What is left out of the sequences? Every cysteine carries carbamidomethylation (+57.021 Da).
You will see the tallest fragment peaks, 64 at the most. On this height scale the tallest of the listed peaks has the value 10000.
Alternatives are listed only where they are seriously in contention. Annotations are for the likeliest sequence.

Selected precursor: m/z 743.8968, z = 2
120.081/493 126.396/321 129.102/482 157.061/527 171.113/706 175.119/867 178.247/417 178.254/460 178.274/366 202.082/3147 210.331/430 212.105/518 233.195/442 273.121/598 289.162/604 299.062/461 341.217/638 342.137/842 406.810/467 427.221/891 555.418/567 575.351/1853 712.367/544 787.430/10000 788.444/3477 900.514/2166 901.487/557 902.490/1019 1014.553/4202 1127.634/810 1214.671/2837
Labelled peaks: y7 (787.430) | y9 (1014.553) | b2 (202.082) | y11 (1214.671) | y8 (900.514) | y5 (575.351) | y1 (175.119) | b4-H2O (342.137) | y10 (1127.634) | internal LNL (341.217) | b3 (273.121)
Peptide call: SNASLNLPDSTLVR, 99%
Calculated mass: 1485.7787 Da
Share of listed intensity explained: 67%
Backbone bonds with an ion: 8 of 13
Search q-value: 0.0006
Observed mass: 1485.779 Da
Cleavage: one end was not made by the enzyme
Order not fixed by the main ion series: S1-N2, P8-D9, S10-V13

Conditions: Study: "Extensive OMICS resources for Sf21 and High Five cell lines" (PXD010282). The study covers Spodoptera frugiperda and Trichoplusia ni. Digestion: trypsin. Fragments with a clear isotope pattern were recalculated as singly charged ions.